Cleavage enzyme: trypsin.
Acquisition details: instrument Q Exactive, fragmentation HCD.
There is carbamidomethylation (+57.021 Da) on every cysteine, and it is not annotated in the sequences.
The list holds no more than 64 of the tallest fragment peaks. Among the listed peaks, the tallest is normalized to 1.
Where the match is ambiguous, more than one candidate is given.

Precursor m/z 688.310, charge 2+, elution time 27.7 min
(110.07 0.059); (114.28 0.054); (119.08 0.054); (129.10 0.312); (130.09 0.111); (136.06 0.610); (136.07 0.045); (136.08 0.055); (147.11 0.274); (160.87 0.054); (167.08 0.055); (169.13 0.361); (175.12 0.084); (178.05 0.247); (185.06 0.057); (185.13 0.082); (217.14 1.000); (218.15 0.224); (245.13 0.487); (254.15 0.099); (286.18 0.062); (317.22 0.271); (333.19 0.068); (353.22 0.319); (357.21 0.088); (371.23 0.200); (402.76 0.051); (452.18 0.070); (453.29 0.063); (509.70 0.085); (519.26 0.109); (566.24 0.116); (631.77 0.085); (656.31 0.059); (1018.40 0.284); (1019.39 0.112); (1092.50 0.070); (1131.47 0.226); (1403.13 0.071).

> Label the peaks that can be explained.
y1 +K (147.11) | y5 (519.26) | y6 +H (656.31) | y8^2+ +CS (452.18) | y9 +D (1018.40) | y9^2+ (509.70) | y10 +I (1131.47) | y10^2+ (566.24) | y11^2+ +M (631.77) | b2 +IM (245.13) | y1-18 (129.10) | y1-17 (130.09) | a2 (217.14) | immonium H (110.07)

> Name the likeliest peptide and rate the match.
IMIDCSHGNSNK, very high

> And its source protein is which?
Phospho-2-dehydro-3-deoxyheptonate aldolase, phenylalanine-inhibited (ARO3, P14843), residues 275 to 286.